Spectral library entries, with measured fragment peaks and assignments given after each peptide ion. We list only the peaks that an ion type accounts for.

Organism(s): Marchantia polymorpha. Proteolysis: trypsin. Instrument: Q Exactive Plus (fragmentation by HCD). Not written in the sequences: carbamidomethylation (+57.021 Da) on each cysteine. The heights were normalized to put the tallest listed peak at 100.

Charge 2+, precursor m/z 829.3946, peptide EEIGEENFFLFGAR
- 102.055	12 = a1
- 120.081	16 = F immonium
- 129.066	2 = int. GA
- 143.118	4 = int. IG-CO
- 159.076	3 = int. GE-CO
- 171.113	8 = int. IG
- 175.118	17 = y1
- 187.071	19 = int. GE
- 231.097	29 = a2
- 241.081	24 = b2-H2O
- 244.092	6 = int. EN
- 246.156	6 = y2
- 259.092	87 = b2
- 298.103	3 = int. GEE-H2O
- 300.155	14 = int. EIG
- 303.177	39 = y3
- 316.113	9 = int. GEE
- 354.165	14 = b3-H2O
- 372.176	5 = b3
- 411.186	13 = b4-H2O
- 429.197	9 = b4
- 430.155	3 = int. GEEN
- 450.244	42 = y4
- 530.245	3 = a5
- 540.228	6 = b5-H2O
- 558.240	3 = b5
- 563.328	32 = y5
- 669.268	3 = b6-H2O
- 700.350	7 = y12++
- 710.397	47 = y6
- 857.463	32 = y7
- 954.479	3 = y8-NH3
- 971.507	45 = y8
- 1082.543	6 = y9-H2O
- 1083.523	5 = y9-NH3
- 1100.549	51 = y9
- 1229.591	22 = y10
- 1268.609	5 = y11-H2O
- 1269.586	7 = y11-NH3
- 1286.613	100 = y11
- 1399.693	21 = y12
Match probability: 0.99